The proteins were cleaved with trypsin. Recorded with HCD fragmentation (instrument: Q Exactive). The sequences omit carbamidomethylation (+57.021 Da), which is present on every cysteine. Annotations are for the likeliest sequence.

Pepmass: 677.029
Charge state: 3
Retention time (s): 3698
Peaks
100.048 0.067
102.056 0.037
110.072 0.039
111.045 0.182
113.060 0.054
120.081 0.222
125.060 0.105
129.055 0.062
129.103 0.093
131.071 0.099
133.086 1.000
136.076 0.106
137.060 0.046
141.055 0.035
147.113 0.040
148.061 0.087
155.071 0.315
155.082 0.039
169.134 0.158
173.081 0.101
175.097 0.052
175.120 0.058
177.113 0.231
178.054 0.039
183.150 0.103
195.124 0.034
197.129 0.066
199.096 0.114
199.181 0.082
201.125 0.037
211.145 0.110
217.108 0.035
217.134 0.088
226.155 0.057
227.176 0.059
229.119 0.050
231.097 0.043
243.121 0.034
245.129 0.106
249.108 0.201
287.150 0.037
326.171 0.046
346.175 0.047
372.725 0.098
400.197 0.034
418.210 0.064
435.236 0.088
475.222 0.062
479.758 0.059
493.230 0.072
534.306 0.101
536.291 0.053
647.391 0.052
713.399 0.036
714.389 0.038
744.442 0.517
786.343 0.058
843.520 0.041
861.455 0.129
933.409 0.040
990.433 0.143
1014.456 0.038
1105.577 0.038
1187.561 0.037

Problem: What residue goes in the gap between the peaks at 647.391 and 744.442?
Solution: Peak-to-peak difference 97.051; matches proline (P), residue mass 97.053.

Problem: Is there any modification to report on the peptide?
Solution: Negative.

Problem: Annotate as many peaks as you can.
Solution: 102.056 -> imm E, 110.072 -> imm H, 120.081 -> imm F, 136.076 -> imm Y, 175.120 -> y1, 245.129 -> b2-H2O, 372.725 -> y6²⁺, 400.197 -> b3, 418.210 -> y3-NH3, 435.236 -> y3, 534.306 -> y4, 647.391 -> y5, 744.442 -> y6, 786.343 -> b6, 933.409 -> b7, 990.433 -> b8

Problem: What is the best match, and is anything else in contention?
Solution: VYHEEQFGPVVPIVPYR, very strong, 99%

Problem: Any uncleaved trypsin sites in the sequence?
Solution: No site was missed.

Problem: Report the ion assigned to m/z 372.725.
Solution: m/z 372.725 is labelled y6²⁺, which refers to the last 6 residues (PIVPYR), charge 2+.

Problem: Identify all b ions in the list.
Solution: b3, b6, b7 and b8.

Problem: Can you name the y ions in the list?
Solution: y1, y3, y4, y5 and y6.